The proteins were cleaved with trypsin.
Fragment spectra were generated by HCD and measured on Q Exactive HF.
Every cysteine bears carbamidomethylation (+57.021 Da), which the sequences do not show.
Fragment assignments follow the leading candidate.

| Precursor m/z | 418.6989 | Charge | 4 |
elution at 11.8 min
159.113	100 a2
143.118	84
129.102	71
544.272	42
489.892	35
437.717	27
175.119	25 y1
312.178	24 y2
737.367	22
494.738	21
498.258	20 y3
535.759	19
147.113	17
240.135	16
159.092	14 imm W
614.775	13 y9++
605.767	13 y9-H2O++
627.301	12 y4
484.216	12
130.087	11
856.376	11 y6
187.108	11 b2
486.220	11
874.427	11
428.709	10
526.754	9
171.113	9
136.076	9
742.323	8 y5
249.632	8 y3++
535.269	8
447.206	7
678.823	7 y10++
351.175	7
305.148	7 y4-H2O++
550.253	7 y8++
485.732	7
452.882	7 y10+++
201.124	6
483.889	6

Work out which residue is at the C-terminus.
It is arginine (R).

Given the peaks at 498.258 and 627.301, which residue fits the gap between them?
The observed gap, 129.043, agrees with the residue mass of glutamate (E), 129.043.

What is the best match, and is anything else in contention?
#1 SVEKEDKNDEWHR [0.99]